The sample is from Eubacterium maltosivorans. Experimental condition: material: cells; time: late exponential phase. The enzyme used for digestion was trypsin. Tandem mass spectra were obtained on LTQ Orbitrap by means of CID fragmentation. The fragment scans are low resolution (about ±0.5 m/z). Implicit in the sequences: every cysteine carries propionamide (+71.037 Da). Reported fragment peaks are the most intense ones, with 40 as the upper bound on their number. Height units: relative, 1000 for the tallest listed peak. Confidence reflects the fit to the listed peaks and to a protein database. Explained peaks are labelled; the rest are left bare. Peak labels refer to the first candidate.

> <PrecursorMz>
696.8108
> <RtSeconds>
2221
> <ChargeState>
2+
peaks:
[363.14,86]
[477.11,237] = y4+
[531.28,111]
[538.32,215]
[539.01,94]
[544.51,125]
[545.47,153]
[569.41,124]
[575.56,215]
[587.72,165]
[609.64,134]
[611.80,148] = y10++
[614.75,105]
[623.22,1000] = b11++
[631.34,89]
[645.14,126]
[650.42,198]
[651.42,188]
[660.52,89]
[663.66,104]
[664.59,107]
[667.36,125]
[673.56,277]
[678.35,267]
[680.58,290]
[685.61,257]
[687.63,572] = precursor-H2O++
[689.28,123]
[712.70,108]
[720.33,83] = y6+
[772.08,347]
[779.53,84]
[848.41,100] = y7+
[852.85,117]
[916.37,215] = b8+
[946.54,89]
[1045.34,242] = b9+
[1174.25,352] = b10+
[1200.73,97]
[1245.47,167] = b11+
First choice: AVECAKGWEEAE (confidence 99%)
Molecular formula: C59H89N15O22S; Calculated mass: 1391.6027 Da; Source protein: Glycerol kinase (glpK, A0A4P9C9B7); Position in protein: 487-498; Residues whose order the peaks leave open: A1-V2, E3-A5, G7-W8